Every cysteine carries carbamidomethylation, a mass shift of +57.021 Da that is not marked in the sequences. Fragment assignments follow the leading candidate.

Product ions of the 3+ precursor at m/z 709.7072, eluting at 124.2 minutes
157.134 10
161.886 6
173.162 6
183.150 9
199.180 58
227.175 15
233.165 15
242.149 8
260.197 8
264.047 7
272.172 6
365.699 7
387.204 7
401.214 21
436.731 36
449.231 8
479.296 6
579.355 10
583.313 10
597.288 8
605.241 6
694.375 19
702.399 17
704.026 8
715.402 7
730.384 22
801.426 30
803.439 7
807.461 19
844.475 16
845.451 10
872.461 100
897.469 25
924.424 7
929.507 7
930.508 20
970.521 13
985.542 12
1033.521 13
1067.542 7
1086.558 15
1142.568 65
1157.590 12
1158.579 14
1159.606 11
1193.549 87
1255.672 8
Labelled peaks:
y2+	260.197
y5+	579.355
y6+	694.375
y7+	807.461
y8+	970.521
y10+	1142.568
y11+	1255.672
b5+	583.313
b6+	730.384
b6++	365.699
b7+	801.426
b7++	401.214
b8+	872.461
b8++	436.731
b9+	985.542
b11+	1157.590
y9-H2O+	1067.542
prec-NH3+++	704.026
internal AIG	242.149
Possible peptides:
1. SRPLEFAAIGDYLDTFALK | 0.99
Modifications: none | Formula: C99H151N23O29 | Monoisotopic mass: 2126.1048 Da | Matched intensity: 49% | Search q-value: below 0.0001 | Precursor neutral mass: 2126.100 Da | Order taken from the database: S1-E5, G10-D11, T15-A17, L18-K19

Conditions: Sample organism: Cricetulus griseus. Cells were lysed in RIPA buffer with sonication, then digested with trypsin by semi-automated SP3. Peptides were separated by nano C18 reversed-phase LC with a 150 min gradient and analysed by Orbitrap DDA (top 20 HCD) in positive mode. Conditions of this sample: strain: CHO-K1 (monoclonal antibody producing); material: cells; medium: SFM-II; treatment: 37 °C (no shift). The digestion used trypsin. Spectra were recorded on Orbitrap Eclipse using HCD fragmentation.